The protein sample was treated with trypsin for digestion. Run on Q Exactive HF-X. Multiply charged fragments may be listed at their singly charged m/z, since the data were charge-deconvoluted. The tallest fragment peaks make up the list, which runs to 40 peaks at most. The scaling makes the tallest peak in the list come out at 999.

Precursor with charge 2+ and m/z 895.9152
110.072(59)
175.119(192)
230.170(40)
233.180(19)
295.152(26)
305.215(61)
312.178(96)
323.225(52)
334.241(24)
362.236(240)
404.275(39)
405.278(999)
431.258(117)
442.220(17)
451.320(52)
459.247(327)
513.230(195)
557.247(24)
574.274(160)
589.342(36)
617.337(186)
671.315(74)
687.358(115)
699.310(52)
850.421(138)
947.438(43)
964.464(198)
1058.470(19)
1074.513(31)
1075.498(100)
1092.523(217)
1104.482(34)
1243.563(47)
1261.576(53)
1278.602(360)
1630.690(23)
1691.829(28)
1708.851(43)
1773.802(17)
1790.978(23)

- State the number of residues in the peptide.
  11 residues.

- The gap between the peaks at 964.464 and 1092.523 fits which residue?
  Gap 128.059: glutamine (Q), residue mass 128.059.

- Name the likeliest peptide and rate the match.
  - (tmtpro)-GC(triox)WQNYLDFHR, 90%

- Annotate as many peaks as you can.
  110.07 [imm(H)], 175.12 [y(1)], 295.15 [y(2)-NH3], 305.22 [intact tag], 312.18 [y(2)], 334.24 [a(1)], 362.24 [b(1)], 442.22 [y(3)-NH3], 459.25 [y(3)], 513.23 [b(2)], 557.25 [y(4)-NH3], 574.27 [y(4)], 671.32 [a(3)], 687.36 [y(5)], 699.31 [b(3)], 850.42 [y(6)], 947.44 [y(7)-NH3], 964.46 [y(7)], 1074.51 [y(8)-H2O], 1075.50 [y(8)-NH3], 1092.52 [y(8)], 1104.48 [b(6)], 1261.58 [y(9)-NH3], 1278.60 [y(9)]

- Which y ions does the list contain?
  y1, y2, y3, y4, y5, y6, y7, y8 and y9.

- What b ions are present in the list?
  b1, b2, b3 and b6.